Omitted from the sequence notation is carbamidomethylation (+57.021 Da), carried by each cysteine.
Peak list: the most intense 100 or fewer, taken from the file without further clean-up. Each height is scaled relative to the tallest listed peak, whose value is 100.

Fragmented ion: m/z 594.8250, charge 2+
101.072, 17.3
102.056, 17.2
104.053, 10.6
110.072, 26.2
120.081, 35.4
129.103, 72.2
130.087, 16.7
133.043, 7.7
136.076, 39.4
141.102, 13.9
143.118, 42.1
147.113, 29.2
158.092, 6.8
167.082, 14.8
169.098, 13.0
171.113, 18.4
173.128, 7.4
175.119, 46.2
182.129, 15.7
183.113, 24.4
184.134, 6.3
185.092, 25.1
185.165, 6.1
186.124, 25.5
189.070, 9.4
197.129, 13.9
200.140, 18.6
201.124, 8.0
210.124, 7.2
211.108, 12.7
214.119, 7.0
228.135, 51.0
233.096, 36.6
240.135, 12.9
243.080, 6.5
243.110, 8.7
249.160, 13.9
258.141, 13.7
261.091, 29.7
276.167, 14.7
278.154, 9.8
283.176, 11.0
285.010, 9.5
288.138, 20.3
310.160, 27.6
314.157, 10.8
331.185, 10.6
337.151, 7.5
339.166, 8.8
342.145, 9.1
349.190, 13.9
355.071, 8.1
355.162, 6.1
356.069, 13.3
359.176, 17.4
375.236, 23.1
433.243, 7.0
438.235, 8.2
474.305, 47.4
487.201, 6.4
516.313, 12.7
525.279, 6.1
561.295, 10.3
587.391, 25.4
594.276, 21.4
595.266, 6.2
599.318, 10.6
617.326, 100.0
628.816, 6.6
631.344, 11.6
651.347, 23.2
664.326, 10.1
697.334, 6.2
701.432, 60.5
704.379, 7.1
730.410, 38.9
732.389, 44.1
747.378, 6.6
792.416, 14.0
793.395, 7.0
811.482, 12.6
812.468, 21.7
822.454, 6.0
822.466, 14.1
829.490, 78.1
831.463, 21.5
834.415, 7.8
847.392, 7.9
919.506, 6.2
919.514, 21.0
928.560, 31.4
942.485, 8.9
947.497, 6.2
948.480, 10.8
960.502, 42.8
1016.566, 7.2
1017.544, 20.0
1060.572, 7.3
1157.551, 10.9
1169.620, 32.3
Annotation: 175.119 is y1 +R, 276.167 is y2 +T, 375.236 is y3 +V, 474.305 is y4 +V, 587.391 is y5 +I, 701.432 is y6 +N, 829.490 is y7 +Q, 928.560 is y8 +V, 261.091 is b2 +EM, 158.092 is y1-NH3, 811.482 is y7-H2O, 812.468 is y7-NH3, 243.080 is b2-H2O, 342.145 is b3-H2O, 697.334 is b6-H2O, 102.056 is a1, 233.096 is a2, 359.176 is MVQ internal, 101.072 is imm. Q, 104.053 is imm. M
Putative peptide: EMVQNIVVTR
Match confidence: firm, 99%
Runners-up: none in contention
PTMs: none; Elemental formula: C50H89N15O16S; Calculated mass: 1187.6332 Da; Precursor error: +1.9 ppm; Share of listed intensity explained: 28%; Bond coverage: 8 of 9; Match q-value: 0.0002; Stretches of unproven order: E1-M2

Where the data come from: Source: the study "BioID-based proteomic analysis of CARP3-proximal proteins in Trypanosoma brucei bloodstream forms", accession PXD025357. The sample originates from Trypanosoma brucei. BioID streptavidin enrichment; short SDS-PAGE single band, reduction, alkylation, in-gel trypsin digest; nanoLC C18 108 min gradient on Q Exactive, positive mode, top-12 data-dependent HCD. The sample: material: cells; time: bloodstream form. Proteins were cut into peptides with trypsin. Data were collected on Q Exactive. These are deconvoluted peaks, so an ion of higher charge, the precursor included, can appear at its 1+ m/z.